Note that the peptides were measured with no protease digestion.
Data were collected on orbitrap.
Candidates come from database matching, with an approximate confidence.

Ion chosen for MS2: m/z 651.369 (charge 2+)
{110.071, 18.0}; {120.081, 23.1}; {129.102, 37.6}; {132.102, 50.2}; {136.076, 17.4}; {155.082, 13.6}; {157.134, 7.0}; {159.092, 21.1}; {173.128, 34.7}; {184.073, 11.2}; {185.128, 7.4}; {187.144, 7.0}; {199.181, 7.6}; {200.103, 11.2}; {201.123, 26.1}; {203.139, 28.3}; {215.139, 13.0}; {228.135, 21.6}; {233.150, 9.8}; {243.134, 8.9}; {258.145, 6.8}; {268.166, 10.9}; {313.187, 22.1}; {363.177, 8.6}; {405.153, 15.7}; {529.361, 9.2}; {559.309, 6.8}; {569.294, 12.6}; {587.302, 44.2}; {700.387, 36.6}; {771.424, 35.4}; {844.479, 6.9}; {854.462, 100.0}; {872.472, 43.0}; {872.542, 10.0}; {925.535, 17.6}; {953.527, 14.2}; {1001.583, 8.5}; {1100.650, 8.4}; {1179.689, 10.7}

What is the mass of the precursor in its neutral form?
The neutral mass is 1300.723 Da, from (m/z − 1.00728) × 2.

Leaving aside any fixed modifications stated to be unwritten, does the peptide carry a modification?
No, none.

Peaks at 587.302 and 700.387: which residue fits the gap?
A gap of 113.085 fits leucine or isoleucine (L/I), residue mass 113.084.

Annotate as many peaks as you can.
y_1 +L 132.102
y_2 +A 203.139
b_2 +KE 258.145
b_5 +ETV 587.302
b_6 +L 700.387
b_7 +A 771.424
b_8 +T 872.472
y_2-H2O 185.128
y_3-H2O 313.187
b_5-H2O 569.294
b_8-H2O 854.462
b_9-H2O 953.527
a_5 559.309
a_8 844.479
int(TV-CO) 173.128
int(QA) 200.103
int(TV) 201.123
int(VQ) 228.135

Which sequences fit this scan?
KEETVLATVQAL
Conf.: secure
Alternatives: none